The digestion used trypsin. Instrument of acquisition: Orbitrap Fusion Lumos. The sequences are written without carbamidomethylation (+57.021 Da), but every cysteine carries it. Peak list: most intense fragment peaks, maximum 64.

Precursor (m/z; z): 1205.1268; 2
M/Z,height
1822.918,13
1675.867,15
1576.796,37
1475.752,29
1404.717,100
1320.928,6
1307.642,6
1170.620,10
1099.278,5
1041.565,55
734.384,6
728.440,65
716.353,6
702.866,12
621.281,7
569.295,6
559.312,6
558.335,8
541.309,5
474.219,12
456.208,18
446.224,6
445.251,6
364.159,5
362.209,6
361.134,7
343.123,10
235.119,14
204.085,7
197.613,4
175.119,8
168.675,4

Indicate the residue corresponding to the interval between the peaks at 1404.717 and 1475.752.
The match is alanine (A): gap 71.035, residue mass 71.037.

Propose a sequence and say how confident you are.
ISGDTIFVTAPHEPTDGIIGVNR (0.99)

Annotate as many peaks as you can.
y1 175.119; y4 445.251; y5 558.335; y7 728.440; y10 1041.565; y11 1170.620; y13 1404.717; y13^2 702.866; y14 1475.752; y15 1576.796; y16 1675.867; y17 1822.918; b5 474.219; y5-NH3 541.309; b5-H2O 456.208; b6-H2O 569.295; b7-H2O 716.353; a5 446.224; internal PH 235.119; internal SGDT 361.134; internal TIF 362.209; internal PHE 364.159